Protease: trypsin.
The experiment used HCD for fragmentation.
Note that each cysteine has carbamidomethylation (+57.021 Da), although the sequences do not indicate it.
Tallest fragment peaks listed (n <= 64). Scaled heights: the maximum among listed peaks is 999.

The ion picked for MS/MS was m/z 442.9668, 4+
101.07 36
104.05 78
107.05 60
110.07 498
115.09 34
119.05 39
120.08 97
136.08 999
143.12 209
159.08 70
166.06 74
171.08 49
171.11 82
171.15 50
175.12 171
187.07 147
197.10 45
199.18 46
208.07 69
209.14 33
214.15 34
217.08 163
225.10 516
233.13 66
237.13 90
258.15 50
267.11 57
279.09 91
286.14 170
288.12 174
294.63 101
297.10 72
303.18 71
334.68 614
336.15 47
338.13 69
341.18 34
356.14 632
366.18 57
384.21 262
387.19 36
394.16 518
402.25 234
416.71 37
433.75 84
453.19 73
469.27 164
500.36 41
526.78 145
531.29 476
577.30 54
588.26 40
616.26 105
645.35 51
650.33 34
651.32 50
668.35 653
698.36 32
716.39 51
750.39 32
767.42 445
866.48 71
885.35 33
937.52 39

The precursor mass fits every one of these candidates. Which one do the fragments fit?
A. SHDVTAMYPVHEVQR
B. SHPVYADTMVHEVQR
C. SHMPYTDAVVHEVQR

Answer: C

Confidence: very high
Fragment ions: {"y1": 175.12, "y2": 303.18, "y3": 402.25, "y4": 531.29, "y5": 668.35, "y5(2+)": 334.68, "y6": 767.42, "y6(2+)": 384.21, "y7": 866.48, "y7(2+)": 433.75, "y8": 937.52, "y8(2+)": 469.27, "y9(2+)": 526.78, "y10(2+)": 577.30, "b2": 225.10, "b3": 356.14, "b4": 453.19, "b5": 616.26, "y5-NH3": 651.32, "y6-NH3": 750.39, "b3-H2O": 338.13, "b8-H2O": 885.35, "a2": 197.10, "a5": 588.26, "internal AV-CO": 143.12, "internal DA-CO": 159.08, "internal AV": 171.11, "internal DA": 187.07, "internal VH-CO": 209.14, "internal TD": 217.08, "internal VH": 237.13, "internal HE": 267.11, "internal DAV": 286.14, "internal TDA": 288.12, "internal VHE": 366.18, "internal TDAV": 387.19, "immonium Q": 101.07, "immonium M": 104.05, "immonium H": 110.07, "immonium Y": 136.08}